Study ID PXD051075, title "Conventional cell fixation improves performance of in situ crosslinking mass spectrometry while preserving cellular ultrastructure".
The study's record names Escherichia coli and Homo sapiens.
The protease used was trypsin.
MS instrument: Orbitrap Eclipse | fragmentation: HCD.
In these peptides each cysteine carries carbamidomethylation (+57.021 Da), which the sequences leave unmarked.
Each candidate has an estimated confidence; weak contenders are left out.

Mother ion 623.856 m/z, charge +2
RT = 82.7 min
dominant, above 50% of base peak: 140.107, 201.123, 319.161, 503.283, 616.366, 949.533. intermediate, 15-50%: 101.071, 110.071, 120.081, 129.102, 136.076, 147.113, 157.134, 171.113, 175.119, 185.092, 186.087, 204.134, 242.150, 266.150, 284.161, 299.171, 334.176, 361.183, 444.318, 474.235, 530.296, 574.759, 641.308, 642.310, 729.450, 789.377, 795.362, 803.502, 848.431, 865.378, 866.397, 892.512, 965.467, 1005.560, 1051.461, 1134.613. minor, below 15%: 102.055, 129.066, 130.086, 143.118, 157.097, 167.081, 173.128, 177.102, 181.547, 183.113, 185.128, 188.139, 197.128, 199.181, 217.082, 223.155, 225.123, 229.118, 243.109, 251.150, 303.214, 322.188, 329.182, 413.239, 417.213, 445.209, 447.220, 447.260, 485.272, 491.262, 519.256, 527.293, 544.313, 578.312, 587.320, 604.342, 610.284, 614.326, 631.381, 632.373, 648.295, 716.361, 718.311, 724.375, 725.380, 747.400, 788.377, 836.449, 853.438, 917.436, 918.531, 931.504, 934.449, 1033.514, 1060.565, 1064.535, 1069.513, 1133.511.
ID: GK[+56.0262]SDPYVK[+56.0262]LK
ID confidence: 90%
Modified residues: propionylation on K2 and propionylation on K8
Intensity explained: 17%
Protein: Extended synaptotagmin-1 (ESYT1, Q9BSJ8)
Location: 672-681
Organism: Homo sapiens
Measured neutral mass: 1245.697 Da
Stretches of unproven order: G1-K2, P5-V7, K8-L9
Peak assignments: 503.283: y_8++ | 803.502: y_6 | 242.150: b_2 | 1005.560: y_8 | 129.102: y_1-H2O | 136.076: imm(Y) | 444.318: y_3 | 147.113: y_1 | 225.123: b_2-NH3 | 329.182: b_3 | 918.531: y_7 | 130.086: y_1-NH3